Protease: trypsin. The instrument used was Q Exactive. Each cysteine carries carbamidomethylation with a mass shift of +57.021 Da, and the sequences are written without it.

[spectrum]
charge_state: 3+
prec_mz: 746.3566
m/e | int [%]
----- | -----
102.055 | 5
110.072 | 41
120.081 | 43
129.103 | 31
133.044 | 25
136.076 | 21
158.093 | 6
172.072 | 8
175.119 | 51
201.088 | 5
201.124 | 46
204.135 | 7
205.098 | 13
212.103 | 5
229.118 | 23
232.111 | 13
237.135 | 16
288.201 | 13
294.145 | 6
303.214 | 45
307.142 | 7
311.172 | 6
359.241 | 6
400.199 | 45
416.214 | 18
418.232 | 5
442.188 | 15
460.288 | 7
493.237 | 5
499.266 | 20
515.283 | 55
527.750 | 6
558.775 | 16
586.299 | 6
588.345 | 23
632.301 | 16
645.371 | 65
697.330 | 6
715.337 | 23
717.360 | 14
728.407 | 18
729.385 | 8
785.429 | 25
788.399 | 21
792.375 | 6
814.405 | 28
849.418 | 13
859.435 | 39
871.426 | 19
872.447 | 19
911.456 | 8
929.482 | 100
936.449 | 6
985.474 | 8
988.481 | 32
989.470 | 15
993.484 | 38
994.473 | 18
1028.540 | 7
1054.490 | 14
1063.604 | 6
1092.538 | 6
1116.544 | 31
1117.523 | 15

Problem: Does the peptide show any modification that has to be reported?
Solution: Affirmative: oxidation on M15.

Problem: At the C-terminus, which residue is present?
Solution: The residue is arginine (R).

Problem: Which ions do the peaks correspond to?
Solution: 175.119 [y1], 288.201 [y2], 359.241 [y3], 460.288 [y4], 588.345 [y6], 645.371 [y7], 849.418 [y9], 936.449 [y10], 993.484 [y11], 1092.538 [y12], 400.199 [b3], 499.266 [b4], 586.299 [b5], 715.337 [b6], 814.405 [b7], 871.426 [b8], 985.474 [b9], 493.237 [b9^2+], 158.093 [y1-NH3], 728.407 [y8-CH4SO], 785.429 [y9-CH4SO], 416.214 [y9-H2O^2+], 929.482 [y11-CH4SO], 1028.540 [y12-CH4SO], 697.330 [b6-H2O], 102.055 [imm E], 110.072 [imm H], 133.044 [imm C(cam)], 136.076 [imm Y]

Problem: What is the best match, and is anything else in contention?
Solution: YVHVSEVGNCVGSGM[Oxidation]GGATALR (very strong)

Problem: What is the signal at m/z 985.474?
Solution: The signal at m/z 985.474 is annotated b9: the first 9 residues (YVHVSEVGN), charge 1+.